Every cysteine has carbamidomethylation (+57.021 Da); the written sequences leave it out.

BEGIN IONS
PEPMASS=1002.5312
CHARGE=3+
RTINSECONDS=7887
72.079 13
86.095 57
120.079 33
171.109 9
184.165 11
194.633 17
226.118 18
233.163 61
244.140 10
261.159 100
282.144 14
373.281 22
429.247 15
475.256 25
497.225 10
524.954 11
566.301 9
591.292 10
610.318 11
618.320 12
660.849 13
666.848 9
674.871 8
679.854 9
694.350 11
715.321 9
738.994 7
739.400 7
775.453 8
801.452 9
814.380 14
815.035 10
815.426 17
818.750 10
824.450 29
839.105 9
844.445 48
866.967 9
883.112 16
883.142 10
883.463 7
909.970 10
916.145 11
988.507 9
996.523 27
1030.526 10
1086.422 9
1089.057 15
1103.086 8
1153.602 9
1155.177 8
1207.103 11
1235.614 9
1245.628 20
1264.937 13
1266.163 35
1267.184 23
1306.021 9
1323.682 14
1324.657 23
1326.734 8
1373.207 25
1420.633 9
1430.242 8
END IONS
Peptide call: FLVDPQTEGIILIGEIGGTAEEDAAALIK + a sodium ion in place of a proton (+21.982 Da) (site open)
ID confidence: 0.40
Observed mass: 3004.572 Da
Peaks accounted for:
y3: 373.281
y10: 1030.526
y11²⁺: 566.301
y13: 1245.628
y14²⁺: 679.854
y22²⁺: 1103.086
y23²⁺: 1153.602
y25²⁺: 1266.163
y26²⁺: 1323.682
y27²⁺: 1373.207
b2: 261.159
b4: 475.256
b11: 1235.614
a2: 233.163
precursor-H2O³⁺: 996.523
internal-PQ: 226.118
V immonium: 72.079
L/I immonium: 86.095
F immonium: 120.079

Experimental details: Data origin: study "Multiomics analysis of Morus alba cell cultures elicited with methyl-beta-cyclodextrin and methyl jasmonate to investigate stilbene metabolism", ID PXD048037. Sample source (organism): Morus alba. Protease: trypsin. MS/MS on 6550 iFunnel Q-TOF LC/MS, fragmentation by CID.